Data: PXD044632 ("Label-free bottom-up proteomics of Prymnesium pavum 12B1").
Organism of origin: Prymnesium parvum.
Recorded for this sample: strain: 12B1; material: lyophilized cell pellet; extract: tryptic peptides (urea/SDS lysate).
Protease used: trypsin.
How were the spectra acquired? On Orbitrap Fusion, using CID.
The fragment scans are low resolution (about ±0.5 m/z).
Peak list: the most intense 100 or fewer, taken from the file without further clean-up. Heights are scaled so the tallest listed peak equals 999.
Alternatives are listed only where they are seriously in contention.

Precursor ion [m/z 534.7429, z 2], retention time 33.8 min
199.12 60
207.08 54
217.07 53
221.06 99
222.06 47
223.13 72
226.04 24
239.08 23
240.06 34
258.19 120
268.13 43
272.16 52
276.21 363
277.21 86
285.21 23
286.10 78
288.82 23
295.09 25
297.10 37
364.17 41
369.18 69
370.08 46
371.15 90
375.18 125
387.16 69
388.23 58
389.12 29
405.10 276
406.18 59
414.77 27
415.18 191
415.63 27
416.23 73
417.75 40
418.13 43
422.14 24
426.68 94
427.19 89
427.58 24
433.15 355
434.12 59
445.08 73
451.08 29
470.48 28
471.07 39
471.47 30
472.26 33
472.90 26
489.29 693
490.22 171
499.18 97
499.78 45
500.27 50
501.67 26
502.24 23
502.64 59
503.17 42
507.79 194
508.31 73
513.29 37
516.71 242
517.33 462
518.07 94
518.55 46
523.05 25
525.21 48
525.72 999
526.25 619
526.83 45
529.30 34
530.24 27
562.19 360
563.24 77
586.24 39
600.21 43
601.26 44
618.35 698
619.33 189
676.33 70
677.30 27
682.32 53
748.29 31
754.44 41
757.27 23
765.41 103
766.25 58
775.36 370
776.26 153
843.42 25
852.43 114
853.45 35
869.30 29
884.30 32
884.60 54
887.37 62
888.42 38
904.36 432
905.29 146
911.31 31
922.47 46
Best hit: ESSFENVEK
Est. probability: 99%
Other contenders: -
Mods: none | Calculated monoisotopic mass: 1067.4771 Da | Precursor mass error: -5.5 ppm | Matched intensity: 54% | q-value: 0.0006 | Observed mass: 1067.471 Da
Peak labels: prec-H2O 2+ = 525.72, y(5) = 618.35, y(4) = 489.29, b(8)-H2O = 904.36, b(7)-H2O = 775.36, y(2) = 276.21, b(5)-H2O = 562.19, b(4)-H2O = 433.15, y(5) M+1 = 619.33, y(4) M+1 = 490.22, b(7)-H2O M+1 = 776.26, b(8)-H2O M+1 = 905.29, y(3) = 375.18, y(2)-H2O = 258.19, y(7) = 852.43, y(6) = 765.41, y(7) 2+ = 426.68, b(3)-H2O = 286.10, b(5)-H2O M+1 = 563.24, b(6)-H2O = 676.33, b(2)-H2O = 199.12, b(4)-H2O M+1 = 434.12, y(6) M+1 = 766.25, b(2) = 217.07, y(5)-NH3 = 601.26, y(7) M+1 = 853.45